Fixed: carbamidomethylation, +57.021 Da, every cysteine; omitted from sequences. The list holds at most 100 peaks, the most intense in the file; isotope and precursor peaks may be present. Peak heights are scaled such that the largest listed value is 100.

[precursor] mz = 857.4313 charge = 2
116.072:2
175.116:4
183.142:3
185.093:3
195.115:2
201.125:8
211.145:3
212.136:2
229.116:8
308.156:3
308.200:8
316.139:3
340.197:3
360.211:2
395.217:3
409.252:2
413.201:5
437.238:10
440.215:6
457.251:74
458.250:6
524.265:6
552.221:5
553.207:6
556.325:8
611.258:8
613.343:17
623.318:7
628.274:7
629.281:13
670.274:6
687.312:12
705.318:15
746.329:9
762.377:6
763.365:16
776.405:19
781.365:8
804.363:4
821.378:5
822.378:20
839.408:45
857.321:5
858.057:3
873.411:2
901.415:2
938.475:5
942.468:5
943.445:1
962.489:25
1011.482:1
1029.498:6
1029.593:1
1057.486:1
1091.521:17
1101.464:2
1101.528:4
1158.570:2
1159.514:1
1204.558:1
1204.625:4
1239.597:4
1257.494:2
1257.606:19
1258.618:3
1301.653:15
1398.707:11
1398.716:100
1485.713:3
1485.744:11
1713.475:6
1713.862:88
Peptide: DISPPLEWYGVPGGAR
Conf.: secure, 99%
Alternative assignments: n/a
PTMs: none
Chemical formula: C79H116N20O23
Calculated mass: 1712.8522 Da
Error: -2.4 ppm
Matched intensity: 63%
Backbone bonds with an ion: 11 of 15
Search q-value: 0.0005
Order taken from the database: D1-I2, P12-A15
Peak identities: 175.116: y1; 185.093: int(SP); 201.125: a2; 211.145: int(PL); 229.116: b2; 308.200: int(PPL); 413.201: b4; 437.238: int(PPLE); 457.251: y5; 458.250: y5 M+1; 556.325: y6; 613.343: y7; 623.318: int(PPLEW); 776.405: y8; 938.475: b8; 962.489: y9; 1091.521: y10; 1101.528: b9; 1158.570: b10; 1204.625: y11; 1239.597: b11-H2O; 1257.606: b11; 1258.618: b11 M+1; 1301.653: y12; 1398.716: y13; 1485.744: y14; 1713.862: prec

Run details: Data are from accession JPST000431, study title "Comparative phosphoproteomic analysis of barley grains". The study asks how abscisic acid signalling through protein phosphorylation changes during after-ripening, when barley seed dormancy is lost. Phosphoproteomes of embryos from barley grains were compared. Recorded for this sample: organism: Hordeum vulgare; material: seed embryo; extract: phosphopeptide enrichment (HAMMOC). Cleavage enzyme: trypsin. MS used: TripleTOF 5600.